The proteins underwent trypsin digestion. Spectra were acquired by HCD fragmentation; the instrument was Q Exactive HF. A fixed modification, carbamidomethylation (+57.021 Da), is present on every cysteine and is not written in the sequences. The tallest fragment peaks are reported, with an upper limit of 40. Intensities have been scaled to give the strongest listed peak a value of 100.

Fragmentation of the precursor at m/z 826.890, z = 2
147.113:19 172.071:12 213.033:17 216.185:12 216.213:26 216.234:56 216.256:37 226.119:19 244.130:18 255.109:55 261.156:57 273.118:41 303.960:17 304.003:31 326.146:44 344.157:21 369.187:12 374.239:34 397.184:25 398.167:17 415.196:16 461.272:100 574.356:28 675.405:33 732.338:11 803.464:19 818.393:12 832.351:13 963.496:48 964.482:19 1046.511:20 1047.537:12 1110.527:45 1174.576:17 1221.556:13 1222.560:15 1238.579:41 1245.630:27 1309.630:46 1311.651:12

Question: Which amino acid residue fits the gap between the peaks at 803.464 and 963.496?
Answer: The two peaks differ by 160.032; this matches cysteine (C) with carbamidomethylation, residue mass 160.031.

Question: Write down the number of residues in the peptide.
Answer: Its length is 15 residues.

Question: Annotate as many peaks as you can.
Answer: [(147.113, "y1+"), (261.156, "y2+"), (374.239, "y3+"), (461.272, "y4+"), (574.356, "y5+"), (675.405, "y6+"), (803.464, "y7+"), (963.496, "y8+"), (1110.527, "y9+"), (1238.579, "y10+"), (1309.630, "y11+"), (172.071, "b2+"), (273.118, "b3+"), (344.157, "b4+"), (415.196, "b5+"), (244.130, "y2-NH3+"), (1221.556, "y10-NH3+"), (1245.630, "y11-CH4SO+"), (255.109, "b3-H2O+"), (326.146, "b4-H2O+"), (397.184, "b5-H2O+"), (398.167, "b5-NH3+"), (1222.560, "y10-NH3+ isotope")]

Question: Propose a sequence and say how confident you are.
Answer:
#1 GNTAAQM(ox)CQTLSLNK | 99%

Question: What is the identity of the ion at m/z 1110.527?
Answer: Ion: y9+. m/z: 1110.527. Corresponds to the last 9 residues (MCQTLSLNK), charge 1+.

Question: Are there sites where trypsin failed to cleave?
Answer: There are none.

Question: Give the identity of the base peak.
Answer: mz=461.272; ion=y4+; description=the last 4 residues (SLNK), charge 1+